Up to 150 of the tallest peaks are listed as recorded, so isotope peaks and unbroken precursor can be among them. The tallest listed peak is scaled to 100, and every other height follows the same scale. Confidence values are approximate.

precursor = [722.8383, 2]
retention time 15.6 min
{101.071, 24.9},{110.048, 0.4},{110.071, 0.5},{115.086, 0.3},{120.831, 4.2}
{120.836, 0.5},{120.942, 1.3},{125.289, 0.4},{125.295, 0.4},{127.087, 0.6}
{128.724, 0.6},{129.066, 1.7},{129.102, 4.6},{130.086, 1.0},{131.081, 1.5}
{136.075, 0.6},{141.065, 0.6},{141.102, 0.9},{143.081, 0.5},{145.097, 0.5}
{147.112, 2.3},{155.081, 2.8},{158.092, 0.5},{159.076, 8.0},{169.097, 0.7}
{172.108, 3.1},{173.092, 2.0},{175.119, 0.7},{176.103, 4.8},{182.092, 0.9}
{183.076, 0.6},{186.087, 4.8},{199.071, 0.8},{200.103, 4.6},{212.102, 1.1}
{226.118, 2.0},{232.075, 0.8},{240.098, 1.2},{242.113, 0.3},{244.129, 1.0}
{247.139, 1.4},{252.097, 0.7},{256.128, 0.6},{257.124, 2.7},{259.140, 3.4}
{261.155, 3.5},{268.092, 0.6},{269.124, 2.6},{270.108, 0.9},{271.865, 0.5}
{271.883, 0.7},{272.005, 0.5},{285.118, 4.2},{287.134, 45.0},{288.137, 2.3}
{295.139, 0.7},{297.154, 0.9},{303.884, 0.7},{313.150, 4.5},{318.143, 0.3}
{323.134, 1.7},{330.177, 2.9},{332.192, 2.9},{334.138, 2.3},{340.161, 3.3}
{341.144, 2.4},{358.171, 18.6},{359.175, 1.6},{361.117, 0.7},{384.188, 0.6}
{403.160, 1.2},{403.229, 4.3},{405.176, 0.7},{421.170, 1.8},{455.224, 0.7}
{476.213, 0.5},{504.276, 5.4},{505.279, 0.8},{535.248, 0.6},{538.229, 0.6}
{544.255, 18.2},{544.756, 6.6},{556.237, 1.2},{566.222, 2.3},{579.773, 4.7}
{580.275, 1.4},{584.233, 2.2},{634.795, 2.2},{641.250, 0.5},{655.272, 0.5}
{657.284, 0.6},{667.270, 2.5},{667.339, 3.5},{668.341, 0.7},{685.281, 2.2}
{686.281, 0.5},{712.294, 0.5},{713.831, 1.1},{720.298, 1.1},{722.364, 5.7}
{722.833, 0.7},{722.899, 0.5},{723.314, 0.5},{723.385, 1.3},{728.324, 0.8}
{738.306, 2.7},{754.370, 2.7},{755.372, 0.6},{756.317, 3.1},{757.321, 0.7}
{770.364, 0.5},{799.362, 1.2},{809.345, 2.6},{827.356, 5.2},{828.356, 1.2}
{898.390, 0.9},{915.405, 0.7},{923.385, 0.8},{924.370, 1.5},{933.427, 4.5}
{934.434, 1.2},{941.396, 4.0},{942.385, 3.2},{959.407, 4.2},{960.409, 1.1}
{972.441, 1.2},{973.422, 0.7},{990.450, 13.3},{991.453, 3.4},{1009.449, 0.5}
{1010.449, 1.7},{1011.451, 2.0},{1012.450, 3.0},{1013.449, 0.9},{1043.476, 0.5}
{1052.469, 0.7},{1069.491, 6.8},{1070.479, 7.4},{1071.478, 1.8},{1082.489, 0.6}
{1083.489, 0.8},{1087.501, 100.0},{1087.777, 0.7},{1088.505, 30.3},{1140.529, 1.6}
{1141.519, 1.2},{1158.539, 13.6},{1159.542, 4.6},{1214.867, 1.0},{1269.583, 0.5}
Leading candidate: unassigned
Neutral mass: 1443.662 Da

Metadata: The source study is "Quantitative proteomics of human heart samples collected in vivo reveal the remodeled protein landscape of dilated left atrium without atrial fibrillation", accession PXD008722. Origin (species): Homo sapiens. The sample: material: right atrium biopsy; clinical group: mitral valve regurgitation; fraction: 12. Enzyme: trypsin. Data were collected with HCD fragmentation on Q Exactive.